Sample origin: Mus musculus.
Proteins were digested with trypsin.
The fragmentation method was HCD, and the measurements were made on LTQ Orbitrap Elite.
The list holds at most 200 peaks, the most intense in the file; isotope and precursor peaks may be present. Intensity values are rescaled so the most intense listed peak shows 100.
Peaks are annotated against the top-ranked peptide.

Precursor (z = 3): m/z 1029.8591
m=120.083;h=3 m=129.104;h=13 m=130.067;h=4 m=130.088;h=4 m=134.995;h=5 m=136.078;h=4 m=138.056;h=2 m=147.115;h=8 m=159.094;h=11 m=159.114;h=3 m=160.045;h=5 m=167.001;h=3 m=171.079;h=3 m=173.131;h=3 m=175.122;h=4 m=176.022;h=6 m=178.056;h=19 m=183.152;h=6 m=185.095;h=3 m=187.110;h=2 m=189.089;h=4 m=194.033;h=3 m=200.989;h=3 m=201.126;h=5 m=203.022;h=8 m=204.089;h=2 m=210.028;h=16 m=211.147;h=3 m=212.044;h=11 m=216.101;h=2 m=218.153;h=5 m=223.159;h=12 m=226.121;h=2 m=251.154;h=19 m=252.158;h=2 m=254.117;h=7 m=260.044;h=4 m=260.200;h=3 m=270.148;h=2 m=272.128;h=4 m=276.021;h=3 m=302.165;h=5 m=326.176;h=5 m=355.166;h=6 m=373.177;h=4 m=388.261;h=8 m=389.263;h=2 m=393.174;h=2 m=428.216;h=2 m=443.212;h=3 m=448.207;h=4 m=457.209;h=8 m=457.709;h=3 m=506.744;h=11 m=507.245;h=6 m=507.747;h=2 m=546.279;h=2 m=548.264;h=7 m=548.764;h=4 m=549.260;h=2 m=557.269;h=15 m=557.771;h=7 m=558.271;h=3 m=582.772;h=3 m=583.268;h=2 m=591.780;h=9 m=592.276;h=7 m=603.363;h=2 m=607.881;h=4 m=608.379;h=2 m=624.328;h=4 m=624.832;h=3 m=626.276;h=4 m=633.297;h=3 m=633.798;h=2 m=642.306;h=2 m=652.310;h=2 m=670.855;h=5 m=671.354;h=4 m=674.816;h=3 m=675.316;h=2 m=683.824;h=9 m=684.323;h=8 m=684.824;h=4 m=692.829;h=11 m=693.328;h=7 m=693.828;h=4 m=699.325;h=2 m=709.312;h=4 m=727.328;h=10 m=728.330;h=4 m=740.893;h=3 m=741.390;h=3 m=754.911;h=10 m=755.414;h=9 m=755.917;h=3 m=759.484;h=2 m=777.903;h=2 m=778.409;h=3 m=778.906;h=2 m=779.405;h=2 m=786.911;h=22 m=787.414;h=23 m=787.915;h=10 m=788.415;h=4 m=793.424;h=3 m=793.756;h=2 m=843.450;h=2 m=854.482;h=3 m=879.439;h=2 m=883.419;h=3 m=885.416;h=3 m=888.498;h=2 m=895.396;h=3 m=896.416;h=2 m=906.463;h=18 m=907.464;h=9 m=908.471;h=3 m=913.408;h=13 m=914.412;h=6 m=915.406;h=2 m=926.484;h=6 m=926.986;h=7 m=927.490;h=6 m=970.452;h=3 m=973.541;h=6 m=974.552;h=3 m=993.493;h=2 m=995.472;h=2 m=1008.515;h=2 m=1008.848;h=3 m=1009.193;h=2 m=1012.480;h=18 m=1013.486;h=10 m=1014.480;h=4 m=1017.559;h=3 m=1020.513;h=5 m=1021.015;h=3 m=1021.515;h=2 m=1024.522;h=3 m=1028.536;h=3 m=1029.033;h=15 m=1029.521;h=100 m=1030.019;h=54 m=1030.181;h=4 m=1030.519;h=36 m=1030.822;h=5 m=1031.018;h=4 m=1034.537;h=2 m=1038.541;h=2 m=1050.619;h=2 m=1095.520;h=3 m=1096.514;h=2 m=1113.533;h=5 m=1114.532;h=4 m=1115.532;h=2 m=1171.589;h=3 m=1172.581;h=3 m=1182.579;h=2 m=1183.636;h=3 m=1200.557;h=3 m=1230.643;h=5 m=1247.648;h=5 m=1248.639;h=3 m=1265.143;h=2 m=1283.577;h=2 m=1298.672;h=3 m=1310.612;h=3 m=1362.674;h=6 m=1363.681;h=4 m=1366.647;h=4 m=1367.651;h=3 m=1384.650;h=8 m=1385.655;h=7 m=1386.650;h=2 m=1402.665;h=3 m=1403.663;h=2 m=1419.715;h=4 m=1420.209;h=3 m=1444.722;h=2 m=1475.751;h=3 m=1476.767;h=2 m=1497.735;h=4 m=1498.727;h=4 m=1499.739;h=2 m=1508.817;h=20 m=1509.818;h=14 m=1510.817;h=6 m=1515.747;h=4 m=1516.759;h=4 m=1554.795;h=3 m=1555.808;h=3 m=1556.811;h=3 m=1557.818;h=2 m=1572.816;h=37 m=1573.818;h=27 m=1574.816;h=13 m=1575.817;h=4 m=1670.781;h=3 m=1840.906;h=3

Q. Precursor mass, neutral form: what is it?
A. From (m/z − 1.00728) × 3 we get 3086.555 Da.

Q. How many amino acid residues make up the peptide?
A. 26 amino acid residues.

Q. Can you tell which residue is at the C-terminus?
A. Residue: lysine (K).

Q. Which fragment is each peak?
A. 129.104 [y1-18], 130.088 [y1-17], 147.115 [y1], 159.094 [imm(W)], 171.079 [internal TS-18], 173.131 [internal VT-28], 183.152 [internal IP-28], 189.089 [internal TS], 201.126 [internal VT], 211.147 [internal IP], 216.101 [internal TN], 223.159 [a2], 251.154 [b2], 252.158 [b2 M+1], 260.200 [y2], 326.176 [internal PID], 355.166 [b6-18^2+], 393.174 [b3-18], 448.207 [b7-18^2+], 457.209 [b7^2+], 457.709 [b7^2+ M+1], 506.744 [b8^2+], 507.245 [b8^2+ M+1], 507.747 [b8^2+ M+2], 548.264 [b9-18^2+], 548.764 [b9-18^2+ M+1], 557.269 [b9^2+], 557.771 [b9^2+ M+1], 558.271 [b9^2+ M+2], 591.780 [b10-18^2+], 592.276 [b10-18^2+ M+1], 603.363 [y5], 624.328 [y10^2+], 624.832 [y10^2+ M+1], 626.276 [b5], 642.306 [b11-18^2+], 692.829 [b12-18^2+], 693.328 [b12-18^2+ M+1], 693.828 [b12-18^2+ M+2], 709.312 [b6-18], 727.328 [b6], 728.330 [b6 M+1], 754.911 [y13-64^2+], 755.414 [y13-64^2+ M+1], 755.917 [y13-64^2+ M+2], 777.903 [y13-18^2+], 778.409 [y13-18^2+ M+1], 778.906 [y13-18^2+ M+2], 779.405 [y13-18^2+ M+3], 786.911 [y13^2+], 787.414 [y13^2+ M+1], 787.915 [y13^2+ M+2], 788.415 [y13^2+ M+3], 843.450 [y14^2+], 885.416 [a7], 895.396 [b7-18], 913.408 [b7], 914.412 [b7 M+1], 1012.480 [b8], 1013.486 [b8 M+1], 1014.480 [b8 M+2], 1017.559 [y8], 1038.541 [y18^2+], 1095.520 [b9-18], 1096.514 [b9-18 M+1], 1113.533 [b9], 1114.532 [b9 M+1], 1115.532 [b9 M+2], 1200.557 [b10], 1247.648 [y10], 1298.672 [y11-64], 1362.674 [y11], 1363.681 [y11 M+1], 1384.650 [b12-18], 1385.655 [b12-18 M+1], 1386.650 [b12-18 M+2], 1402.665 [b12], 1403.663 [b12 M+1], 1475.751 [y12], 1497.735 [b13-18], 1498.727 [b13-18 M+1], 1499.739 [b13-18 M+2], 1508.817 [y13-64], 1509.818 [y13-64 M+1], 1510.817 [y13-64 M+2], 1515.747 [b13], 1516.759 [b13 M+1], 1554.795 [y13-18], 1555.808 [y13-18 M+1], 1556.811 [y13-18 M+2], 1557.818 [y13-18 M+3], 1572.816 [y13], 1573.818 [y13 M+1], 1574.816 [y13 M+2], 1575.817 [y13 M+3], 1840.906 [b16]

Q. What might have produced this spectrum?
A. HLC(+57.02)TNTWVTSTTIPIDTEEERPVM(+15.99)LK (very likely)

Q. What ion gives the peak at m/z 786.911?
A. The peak at m/z 786.911 is assigned to y13^2+, which represents the last 13 residues (PIDTEEERPVMLK), charge 2+.

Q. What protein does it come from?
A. Inositol 1,4,5-trisphosphate-gated calcium channel ITPR2 (Itpr2, Q9Z329), residues 391 to 416.